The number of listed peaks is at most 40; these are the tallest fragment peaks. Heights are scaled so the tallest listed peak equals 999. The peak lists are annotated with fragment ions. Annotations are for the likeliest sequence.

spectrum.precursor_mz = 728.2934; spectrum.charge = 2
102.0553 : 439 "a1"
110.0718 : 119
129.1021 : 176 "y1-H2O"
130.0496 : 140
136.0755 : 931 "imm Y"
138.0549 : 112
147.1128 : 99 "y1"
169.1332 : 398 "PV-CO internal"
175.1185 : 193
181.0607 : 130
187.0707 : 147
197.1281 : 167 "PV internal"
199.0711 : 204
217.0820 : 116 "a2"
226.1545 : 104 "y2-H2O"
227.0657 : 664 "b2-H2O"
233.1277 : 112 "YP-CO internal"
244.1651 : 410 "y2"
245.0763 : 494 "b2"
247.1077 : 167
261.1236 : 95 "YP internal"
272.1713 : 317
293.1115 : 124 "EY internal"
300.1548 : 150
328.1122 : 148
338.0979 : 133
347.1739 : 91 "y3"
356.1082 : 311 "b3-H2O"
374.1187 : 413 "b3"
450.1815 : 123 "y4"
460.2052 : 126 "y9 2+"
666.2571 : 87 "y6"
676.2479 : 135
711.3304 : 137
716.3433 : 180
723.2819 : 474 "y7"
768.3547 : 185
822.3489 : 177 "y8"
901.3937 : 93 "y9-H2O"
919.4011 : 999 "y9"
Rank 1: EDEYPVGSECCPK
P(correct): 0.99
Error: +2.0 ppm; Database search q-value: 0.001; From protein: Tumor necrosis factor receptor superfamily member 14 (TNFRSF14, Q92956); Location: 44-56; Protein's organism: Homo sapiens

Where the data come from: Source organism: Homo sapiens. The study surveys proteins other than human chorionic gonadotrophin in commercial hCG pharmaceutical formulations. Several batches of urine-derived products and one recombinant product were digested and analysed by shotgun proteomics to identify contaminating urinary proteins. enzyme=trypsin. Mass spectrometer Q Exactive, fragmentation HCD.